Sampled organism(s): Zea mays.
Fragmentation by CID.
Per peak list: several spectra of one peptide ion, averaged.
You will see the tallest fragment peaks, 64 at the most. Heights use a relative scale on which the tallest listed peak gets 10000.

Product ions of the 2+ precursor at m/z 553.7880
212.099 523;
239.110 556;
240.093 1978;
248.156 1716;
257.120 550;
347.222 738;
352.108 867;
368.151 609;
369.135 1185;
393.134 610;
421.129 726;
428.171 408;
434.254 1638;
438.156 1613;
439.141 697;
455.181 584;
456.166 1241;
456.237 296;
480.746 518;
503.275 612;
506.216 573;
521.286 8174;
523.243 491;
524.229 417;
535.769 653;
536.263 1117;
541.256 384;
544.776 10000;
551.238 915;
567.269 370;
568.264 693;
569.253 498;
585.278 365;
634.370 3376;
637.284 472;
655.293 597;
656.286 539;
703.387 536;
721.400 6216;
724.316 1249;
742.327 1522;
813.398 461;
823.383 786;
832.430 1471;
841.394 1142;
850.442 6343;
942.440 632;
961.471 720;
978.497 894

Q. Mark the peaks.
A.
239.11: b(2)-H2O
240.09: b(2)-NH3
248.16: y(2)
257.12: b(2)
347.22: y(3)
368.15: b(3)-H2O
369.14: b(3)-NH3
434.25: y(4)
455.18: b(4)-H2O
456.17: b(4)-NH3
480.75: y(9)-H2O^2
503.28: y(5)-H2O
521.29: y(5)
544.78: precursor-H2O^2
568.26: b(5)-H2O
569.25: b(5)-NH3
634.37: y(6)
655.29: b(6)-H2O
656.29: b(6)-NH3
703.39: y(7)-H2O
721.40: y(7)
742.33: b(7)-H2O
832.43: y(8)-H2O
841.39: b(8)-H2O
850.44: y(8)
942.44: b(9)-H2O
961.47: y(9)-NH3
978.50: y(9)

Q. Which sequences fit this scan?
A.
1) QQESISSVTK, very high, 99%

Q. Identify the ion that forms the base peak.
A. The signal at m/z 544.776 is annotated precursor-H2O^2: the whole peptide after loss of water.

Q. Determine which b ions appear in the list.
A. b2.

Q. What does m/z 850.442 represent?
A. m/z 850.442 represents y(8), namely the last 8 residues (ESISSVTK), charge 1+.

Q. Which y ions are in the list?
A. y2, y3, y4, y5, y6, y7, y8 and y9.